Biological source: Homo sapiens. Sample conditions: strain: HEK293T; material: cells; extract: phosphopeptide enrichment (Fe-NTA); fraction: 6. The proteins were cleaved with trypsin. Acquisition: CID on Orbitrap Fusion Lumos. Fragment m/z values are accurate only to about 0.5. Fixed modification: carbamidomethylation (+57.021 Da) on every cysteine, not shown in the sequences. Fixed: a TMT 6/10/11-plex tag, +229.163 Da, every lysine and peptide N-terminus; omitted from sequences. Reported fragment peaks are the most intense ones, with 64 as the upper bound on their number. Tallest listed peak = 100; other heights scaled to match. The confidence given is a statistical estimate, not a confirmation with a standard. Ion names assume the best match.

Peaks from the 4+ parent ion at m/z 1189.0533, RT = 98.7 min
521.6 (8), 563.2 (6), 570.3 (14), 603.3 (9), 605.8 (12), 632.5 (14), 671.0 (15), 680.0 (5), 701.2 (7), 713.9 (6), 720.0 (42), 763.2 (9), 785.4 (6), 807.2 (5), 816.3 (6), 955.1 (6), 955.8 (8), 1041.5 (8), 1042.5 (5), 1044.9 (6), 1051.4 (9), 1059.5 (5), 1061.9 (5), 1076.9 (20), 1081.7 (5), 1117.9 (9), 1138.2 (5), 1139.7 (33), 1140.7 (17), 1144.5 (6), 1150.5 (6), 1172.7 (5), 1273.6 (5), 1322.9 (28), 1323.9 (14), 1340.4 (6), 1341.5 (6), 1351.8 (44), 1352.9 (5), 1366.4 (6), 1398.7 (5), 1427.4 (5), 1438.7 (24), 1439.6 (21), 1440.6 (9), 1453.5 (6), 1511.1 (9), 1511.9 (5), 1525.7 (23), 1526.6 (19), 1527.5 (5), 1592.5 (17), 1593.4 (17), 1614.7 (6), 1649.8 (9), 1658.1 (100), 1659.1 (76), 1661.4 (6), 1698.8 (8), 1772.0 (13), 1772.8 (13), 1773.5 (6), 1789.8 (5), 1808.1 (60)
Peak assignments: [(701.2, "y4+"), (1139.7, "y8+"), (570.3, "y8++"), (605.8, "y9++ +A"), (1438.7, "y11+ +PM"), (720.0, "y11++"), (785.4, "y12++ +M"), (1076.9, "y28+++"), (563.2, "b3+ +AFD"), (1051.4, "b7+"), (632.5, "b9++ +DP"), (1525.7, "b11+ +YV"), (1117.9, "b18++"), (1322.9, "b22++"), (1366.4, "b23++ +S"), (1453.5, "b25++ +SS"), (1511.1, "b26++ +D"), (1592.5, "b27++ +Y"), (1658.1, "b28++ +M"), (1772.0, "b30++ +PM"), (603.3, "y4-H3PO4+"), (1041.5, "y8-H3PO4+"), (671.0, "y11-H3PO4++"), (1398.7, "a10+"), (521.6, "y8-H3PO4++ or y7++"), (1140.7, "y8+ isotope"), (1439.6, "y11+ isotope"), (1526.6, "b11+ isotope")]
Best match: AFDEDEDDPYVPMRPGVATPLVSSSDYMPMAPQNVSAS(ph)K at M+1 (prob. 60%); AFDEDEDDPYVPMRPGVATPLVSSSDYMPMAPQNVS(ph)ASK at M+1 (prob. 35%)
Species: Homo sapiens